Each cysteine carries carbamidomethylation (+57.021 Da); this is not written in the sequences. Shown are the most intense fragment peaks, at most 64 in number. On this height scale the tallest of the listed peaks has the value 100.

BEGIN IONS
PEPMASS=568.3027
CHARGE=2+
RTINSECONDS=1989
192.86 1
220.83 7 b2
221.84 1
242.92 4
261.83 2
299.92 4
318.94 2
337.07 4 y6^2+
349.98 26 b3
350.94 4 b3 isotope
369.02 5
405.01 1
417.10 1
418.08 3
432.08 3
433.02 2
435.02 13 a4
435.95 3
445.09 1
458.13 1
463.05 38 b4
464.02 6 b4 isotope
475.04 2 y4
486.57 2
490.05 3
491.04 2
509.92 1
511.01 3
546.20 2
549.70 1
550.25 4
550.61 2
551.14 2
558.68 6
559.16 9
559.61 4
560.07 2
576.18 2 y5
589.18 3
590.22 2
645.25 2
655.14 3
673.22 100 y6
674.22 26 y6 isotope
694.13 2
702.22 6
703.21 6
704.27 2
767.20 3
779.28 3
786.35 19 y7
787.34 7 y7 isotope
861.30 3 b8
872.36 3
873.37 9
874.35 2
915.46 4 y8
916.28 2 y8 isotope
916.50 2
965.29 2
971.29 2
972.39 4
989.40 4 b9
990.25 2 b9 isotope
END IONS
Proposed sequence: YGELPTTVQK (confidence 99%)
Formula: C51H82N12O17; Precursor error: -1.1 ppm; Explained intensity: 67%; Cleavages seen: 7 of 9; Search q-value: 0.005; Precursor neutral mass: 1134.591 Da; Residues the ladder does not order: Y1-G2, T7-V8

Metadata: In terms of species, the sample is from Rhizobium cf. leguminosarum. The peptides result from digestion with trypsin. Run on LTQ Orbitrap Elite, fragmented with CID. Fragments were measured at unit resolution, so match them within 0.5 m/z.